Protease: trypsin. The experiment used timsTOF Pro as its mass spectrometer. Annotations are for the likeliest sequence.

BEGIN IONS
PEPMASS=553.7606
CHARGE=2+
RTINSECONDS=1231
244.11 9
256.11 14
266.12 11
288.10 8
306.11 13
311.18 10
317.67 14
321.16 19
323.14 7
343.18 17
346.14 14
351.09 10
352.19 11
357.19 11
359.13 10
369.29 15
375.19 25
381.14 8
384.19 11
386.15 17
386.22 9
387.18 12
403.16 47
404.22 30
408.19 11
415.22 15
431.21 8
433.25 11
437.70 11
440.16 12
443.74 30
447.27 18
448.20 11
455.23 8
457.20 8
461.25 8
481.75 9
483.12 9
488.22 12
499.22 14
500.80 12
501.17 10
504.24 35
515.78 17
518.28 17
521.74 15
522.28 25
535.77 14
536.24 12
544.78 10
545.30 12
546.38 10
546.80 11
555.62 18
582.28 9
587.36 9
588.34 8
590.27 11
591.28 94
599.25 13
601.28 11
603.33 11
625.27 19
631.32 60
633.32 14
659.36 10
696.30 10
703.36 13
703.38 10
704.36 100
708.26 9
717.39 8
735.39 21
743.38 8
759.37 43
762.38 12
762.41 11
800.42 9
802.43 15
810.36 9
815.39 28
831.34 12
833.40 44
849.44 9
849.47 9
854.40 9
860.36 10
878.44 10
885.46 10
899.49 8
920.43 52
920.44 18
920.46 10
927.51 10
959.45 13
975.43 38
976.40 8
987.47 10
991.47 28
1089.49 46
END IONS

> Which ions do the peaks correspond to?
256.11	b2-H2O
357.19	y3-H2O
375.19	y3
403.16	b3
504.24	y4
591.28	y5
704.36	y6
815.39	y7-H2O
833.40	y7
920.44	y8

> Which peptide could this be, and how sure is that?
WSELSEEAR
Match confidence: 99%

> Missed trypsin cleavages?
None present.